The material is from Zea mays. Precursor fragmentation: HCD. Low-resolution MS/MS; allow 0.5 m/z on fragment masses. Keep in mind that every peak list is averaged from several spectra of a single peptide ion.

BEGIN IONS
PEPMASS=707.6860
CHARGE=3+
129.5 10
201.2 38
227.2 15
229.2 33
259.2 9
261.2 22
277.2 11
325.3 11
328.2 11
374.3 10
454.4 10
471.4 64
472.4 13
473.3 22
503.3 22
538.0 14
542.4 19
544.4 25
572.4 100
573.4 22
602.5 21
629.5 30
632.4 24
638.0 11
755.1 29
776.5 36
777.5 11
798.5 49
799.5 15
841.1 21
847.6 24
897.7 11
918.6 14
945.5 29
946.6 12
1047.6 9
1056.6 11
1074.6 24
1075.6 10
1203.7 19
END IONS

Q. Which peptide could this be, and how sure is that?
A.
  RGQMVPEFEEAAFSAPLNK - secure, 99%

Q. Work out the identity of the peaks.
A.
261.2  y2
325.3  b3-NH3
374.3  y3
454.4  y4-NH3
471.4  y4
472.4  y4 M+1
473.3  b4
538.0  b9++
542.4  y5
544.4  a5
572.4  b5
573.4  b5 M+1
602.5  b10++
629.5  y6
638.0  b11++
776.5  y7
777.5  y7 M+1
798.5  b7
799.5  b7 M+1
847.6  y8
918.6  y9
945.5  b8
946.6  b8 M+1
1047.6  y10
1056.6  b9-H2O
1074.6  b9
1075.6  b9 M+1
1203.7  b10

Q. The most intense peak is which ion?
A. The signal at m/z 572.4 is annotated b5: the first 5 residues (RGQMV), charge 1+.

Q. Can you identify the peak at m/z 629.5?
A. You are looking at y6 at m/z 629.5, which corresponds to the last 6 residues (SAPLNK), charge 1+.